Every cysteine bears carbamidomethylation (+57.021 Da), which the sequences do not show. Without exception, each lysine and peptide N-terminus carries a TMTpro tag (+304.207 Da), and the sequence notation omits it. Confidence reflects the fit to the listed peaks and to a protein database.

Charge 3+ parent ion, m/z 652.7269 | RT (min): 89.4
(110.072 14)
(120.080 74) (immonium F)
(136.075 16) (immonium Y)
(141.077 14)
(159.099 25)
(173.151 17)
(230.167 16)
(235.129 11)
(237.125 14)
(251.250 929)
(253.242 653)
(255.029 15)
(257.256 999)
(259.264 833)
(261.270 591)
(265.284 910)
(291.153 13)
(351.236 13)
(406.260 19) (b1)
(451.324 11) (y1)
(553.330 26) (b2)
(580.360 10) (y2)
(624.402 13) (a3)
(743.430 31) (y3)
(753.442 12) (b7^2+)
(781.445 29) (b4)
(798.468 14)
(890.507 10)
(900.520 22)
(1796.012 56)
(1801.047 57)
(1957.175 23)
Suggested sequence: TFVEKYEK (confidence 0.90)
Molecular formula: C73[13C]21H149N13[15N]6O24; Error: +2.0 ppm; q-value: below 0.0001; Protein match: Hsp90 co-chaperone Cdc37 (Cdc37, A0A9J7GWX8); Residues: 200-207; Protein's organism: Cricetulus griseus; Measured neutral mass: 1955.159 Da; Order not shown by the fragments: V3-E4

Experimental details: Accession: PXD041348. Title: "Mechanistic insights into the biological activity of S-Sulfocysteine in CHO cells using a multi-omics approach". In terms of species, the sample is from Cricetulus griseus. Sample conditions: run type: fraction series; strain: CHO-K1 GS; material: cells; extract: tryptic peptides, high pH reversed-phase fraction; fraction: fraction 3. Digested with trypsin. The measurements were made on timsTOF Pro.